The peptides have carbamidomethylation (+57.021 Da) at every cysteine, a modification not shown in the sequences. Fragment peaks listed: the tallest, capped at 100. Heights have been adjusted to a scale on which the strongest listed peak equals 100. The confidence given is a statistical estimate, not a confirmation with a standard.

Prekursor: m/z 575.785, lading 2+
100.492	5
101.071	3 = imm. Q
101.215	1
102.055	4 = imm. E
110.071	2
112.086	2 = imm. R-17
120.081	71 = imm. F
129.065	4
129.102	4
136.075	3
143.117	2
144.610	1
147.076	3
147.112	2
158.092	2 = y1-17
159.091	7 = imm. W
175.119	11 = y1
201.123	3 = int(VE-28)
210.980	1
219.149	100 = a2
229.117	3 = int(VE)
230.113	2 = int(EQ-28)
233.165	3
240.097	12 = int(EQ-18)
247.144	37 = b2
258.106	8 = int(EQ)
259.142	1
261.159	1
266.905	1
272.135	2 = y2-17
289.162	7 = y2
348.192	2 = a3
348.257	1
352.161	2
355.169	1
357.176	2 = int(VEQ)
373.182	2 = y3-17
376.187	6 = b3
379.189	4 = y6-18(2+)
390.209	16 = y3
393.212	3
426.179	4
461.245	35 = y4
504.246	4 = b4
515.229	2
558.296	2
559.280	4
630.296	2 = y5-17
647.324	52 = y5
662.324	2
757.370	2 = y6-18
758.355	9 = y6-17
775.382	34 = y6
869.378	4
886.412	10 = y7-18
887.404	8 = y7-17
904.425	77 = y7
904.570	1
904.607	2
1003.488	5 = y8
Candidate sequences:
1) FVEQWATNR, very high
PTMs: none
Chemical formula: C52H75N15O15
Calculated monoisotopic mass: 1149.5567 Da
Backbone bonds with an ion: 8 of 8
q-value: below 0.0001
Measured neutral mass: 1149.555 Da
Order taken from the database: none

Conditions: Sample organism: Marchantia polymorpha. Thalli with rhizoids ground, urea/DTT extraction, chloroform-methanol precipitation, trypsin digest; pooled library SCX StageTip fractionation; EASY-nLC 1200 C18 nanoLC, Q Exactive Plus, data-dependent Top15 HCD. Sample conditions: run type: fraction series; material: thallus with rhizoids; pooled conditions: Tak-1, Tak-2, Mpfer-1, Mpmri-1; extract: strong cation exchange fractionation; fraction: SCX fraction 8. Digestion enzyme: trypsin. Acquisition: HCD on Q Exactive Plus.